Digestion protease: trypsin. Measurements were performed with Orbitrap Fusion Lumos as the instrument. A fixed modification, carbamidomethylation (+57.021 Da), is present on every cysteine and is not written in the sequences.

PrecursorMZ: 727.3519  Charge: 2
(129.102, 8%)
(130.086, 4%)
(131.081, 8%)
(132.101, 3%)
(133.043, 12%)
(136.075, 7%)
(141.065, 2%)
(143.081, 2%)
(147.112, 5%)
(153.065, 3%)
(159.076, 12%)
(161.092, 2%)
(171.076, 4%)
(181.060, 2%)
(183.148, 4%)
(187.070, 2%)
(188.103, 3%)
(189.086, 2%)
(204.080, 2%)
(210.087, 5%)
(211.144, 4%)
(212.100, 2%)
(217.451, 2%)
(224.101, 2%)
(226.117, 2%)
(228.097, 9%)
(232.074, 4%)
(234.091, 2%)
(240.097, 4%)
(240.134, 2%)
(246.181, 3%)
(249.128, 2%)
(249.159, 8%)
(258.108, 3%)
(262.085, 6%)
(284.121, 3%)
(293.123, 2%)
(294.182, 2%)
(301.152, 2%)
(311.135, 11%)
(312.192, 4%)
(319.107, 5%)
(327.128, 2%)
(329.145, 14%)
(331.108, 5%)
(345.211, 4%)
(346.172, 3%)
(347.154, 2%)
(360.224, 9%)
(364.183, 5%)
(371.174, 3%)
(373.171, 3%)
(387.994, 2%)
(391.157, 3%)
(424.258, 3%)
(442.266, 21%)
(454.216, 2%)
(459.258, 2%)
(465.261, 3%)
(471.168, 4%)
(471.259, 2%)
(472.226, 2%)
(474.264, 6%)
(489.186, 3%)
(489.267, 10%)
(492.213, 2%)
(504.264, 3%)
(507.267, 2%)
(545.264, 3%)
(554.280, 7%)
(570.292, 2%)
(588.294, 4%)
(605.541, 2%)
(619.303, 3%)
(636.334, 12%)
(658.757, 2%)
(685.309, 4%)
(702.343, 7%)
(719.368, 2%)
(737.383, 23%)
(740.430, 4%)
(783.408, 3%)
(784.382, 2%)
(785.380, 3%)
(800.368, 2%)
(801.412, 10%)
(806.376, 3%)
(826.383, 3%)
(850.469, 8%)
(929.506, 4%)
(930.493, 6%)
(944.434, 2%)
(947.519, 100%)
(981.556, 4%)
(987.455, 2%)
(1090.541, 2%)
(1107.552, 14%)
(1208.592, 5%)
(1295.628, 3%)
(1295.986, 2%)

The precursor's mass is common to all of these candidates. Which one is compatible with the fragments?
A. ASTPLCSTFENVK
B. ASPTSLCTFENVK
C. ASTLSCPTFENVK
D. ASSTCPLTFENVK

ASSTCPLTFENVK, labeled D. Matched b and y ions stand at 8 for A, 8 for B, 8 for C and 15 for D.

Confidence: almost certain, 99%
Fragment matches: 129.102 [y1-H2O], 130.086 [y1-NH3], 131.081 [a2], 133.043 [immonium C(cam)], 141.065 [b2-H2O], 147.112 [y1], 159.076 [b2], 161.092 [int. ST-CO], 171.076 [int. ST-H2O], 183.148 [int. PL-CO], 189.086 [int. ST], 211.144 [int. PL], 228.097 [b3-H2O], 234.091 [int. TC-CO], 246.181 [y2], 262.085 [int. TC], 294.182 [int. PLT-H2O], 312.192 [int. PLT], 329.145 [b4-H2O], 347.154 [b4], 360.224 [y3], 371.174 [int. CPL], 459.258 [int. PLTF], 465.261 [y8-H2O^2], 471.259 [y4-H2O], 472.226 [int. TCPL], 474.264 [y8^2], 489.267 [y4], 554.280 [y9^2], 619.303 [y5-NH3], 636.334 [y5], 702.343 [int. PLTFEN], 719.368 [y6-H2O], 737.383 [y6], 800.368 [b8-H2O], 850.469 [y7], 929.506 [y8-H2O], 930.493 [y8-NH3], 947.519 [y8], 1107.552 [y9], 1208.592 [y10], 1295.628 [y11]